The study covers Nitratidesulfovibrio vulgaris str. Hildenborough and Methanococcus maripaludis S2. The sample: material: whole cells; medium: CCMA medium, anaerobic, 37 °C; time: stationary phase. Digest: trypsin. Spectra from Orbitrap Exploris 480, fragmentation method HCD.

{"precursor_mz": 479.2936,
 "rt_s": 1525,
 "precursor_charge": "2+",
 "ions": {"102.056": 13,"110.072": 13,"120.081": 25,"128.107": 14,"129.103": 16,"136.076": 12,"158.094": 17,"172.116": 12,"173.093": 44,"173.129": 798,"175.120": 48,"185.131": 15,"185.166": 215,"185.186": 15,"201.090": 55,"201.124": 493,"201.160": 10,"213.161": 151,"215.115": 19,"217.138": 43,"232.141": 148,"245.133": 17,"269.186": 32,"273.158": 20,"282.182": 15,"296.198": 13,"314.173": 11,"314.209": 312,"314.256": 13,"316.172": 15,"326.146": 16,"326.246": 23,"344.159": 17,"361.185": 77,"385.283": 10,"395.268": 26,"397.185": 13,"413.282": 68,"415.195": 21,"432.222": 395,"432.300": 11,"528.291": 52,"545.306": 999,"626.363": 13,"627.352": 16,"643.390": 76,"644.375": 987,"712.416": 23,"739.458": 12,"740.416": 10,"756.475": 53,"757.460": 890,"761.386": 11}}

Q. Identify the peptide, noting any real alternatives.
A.
* SIIVLAEGR [99%]

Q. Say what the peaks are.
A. y5 545.306; y6 644.375; y7 757.460; a2 173.129; b2 201.124; y4 432.222; b3 314.209; internal IV-28 185.166; internal IV 213.161; y2 232.141; y3 361.185; b4 413.282; internal AE 201.090; y1 175.120; internal AE-28 173.093; b4-18 395.268; internal IIV 326.246; y4-17 415.195; y5^2+ 273.158; y2-17 215.115; y1-17 158.094; y3-17 344.159; y6-17 627.352; internal LA 185.131; b3-18 296.198; y6-18 626.363; imm(E) 102.056; internal LAE 314.173; a4 385.283

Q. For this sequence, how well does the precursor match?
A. m/z (calc) = 479.2900; error = +7.5 ppm.

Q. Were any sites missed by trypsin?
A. Missed cleavages: none.